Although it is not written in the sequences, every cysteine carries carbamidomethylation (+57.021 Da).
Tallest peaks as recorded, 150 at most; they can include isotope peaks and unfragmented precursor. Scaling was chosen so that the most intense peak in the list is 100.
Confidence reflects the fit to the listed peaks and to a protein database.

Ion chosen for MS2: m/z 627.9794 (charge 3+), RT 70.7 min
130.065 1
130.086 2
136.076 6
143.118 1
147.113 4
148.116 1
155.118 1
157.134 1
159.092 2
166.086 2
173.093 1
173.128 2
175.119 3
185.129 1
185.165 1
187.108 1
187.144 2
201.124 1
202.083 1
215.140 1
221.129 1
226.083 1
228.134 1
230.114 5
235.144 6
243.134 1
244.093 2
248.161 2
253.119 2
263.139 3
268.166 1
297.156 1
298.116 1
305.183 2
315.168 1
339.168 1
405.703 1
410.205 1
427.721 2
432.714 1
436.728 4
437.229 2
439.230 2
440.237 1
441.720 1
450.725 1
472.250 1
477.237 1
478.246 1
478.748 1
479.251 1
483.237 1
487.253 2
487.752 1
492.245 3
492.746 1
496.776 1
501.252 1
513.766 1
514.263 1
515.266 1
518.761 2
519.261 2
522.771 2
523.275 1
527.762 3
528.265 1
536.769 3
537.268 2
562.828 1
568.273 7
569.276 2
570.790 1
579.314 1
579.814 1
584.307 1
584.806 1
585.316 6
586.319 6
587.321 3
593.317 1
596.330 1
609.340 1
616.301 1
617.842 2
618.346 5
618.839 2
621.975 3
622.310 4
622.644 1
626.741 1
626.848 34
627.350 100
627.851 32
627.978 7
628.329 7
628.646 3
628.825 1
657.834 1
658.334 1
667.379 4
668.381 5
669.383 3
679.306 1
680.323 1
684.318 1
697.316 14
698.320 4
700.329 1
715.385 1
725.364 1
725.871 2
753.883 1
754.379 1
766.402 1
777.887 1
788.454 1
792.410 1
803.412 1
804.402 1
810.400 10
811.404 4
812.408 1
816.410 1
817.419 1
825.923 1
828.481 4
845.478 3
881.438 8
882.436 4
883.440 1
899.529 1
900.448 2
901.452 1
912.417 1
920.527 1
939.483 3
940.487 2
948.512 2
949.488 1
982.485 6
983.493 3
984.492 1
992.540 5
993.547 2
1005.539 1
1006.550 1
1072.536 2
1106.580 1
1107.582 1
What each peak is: -
Putative IDs: not identified

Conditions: The study covers Caenorhabditis briggsae and Pristionchus pacificus. Sample conditions: material: whole animals (gravid adults); genotype: wild type; treatment: IgG control (rabbit IgG); time: adult; extract: immunoprecipitation. The protease here was trypsin. Acquisition: HCD on Q Exactive Plus.